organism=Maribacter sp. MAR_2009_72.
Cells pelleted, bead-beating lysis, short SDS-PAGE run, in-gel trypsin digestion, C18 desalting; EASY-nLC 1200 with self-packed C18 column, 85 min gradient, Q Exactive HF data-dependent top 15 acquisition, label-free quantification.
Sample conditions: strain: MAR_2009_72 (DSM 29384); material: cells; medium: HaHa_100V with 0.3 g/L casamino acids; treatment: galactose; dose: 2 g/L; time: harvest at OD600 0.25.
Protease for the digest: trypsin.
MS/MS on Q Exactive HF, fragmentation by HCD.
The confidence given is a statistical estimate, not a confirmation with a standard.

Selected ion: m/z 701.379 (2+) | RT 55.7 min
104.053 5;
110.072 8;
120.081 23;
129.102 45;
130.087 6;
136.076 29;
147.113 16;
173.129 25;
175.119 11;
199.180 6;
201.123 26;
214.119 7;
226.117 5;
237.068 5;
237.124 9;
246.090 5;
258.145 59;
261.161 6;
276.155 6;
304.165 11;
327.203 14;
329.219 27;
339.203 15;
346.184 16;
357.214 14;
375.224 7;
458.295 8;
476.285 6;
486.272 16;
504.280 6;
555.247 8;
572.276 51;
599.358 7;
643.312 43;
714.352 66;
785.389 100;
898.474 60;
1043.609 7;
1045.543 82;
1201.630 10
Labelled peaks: [(175.119, "y1"), (346.184, "y3"), (572.276, "y5"), (643.312, "y6"), (714.352, "y7"), (785.389, "y8"), (898.474, "y9"), (1045.543, "y10"), (1201.630, "y12"), (201.123, "b2"), (258.145, "b3"), (357.214, "b4"), (504.280, "b5"), (555.247, "y5-NH3"), (339.203, "b4-H2O"), (486.272, "b5-H2O"), (599.358, "b6-H2O"), (173.129, "a2"), (329.219, "a4"), (476.285, "a5"), (214.119, "int(AAA)"), (261.161, "int(FL)"), (304.165, "int(GVF)"), (327.203, "int(LAAA)"), (120.081, "immonium F")]
Candidate sequences:
#1 SLGVFLAAAPEGNR (secure)
Mods: none
Chemical formula: C62H100N18O19
Share of listed intensity explained: 81%
Cleavages seen: 10 of 13
Observed mass: 1400.743 Da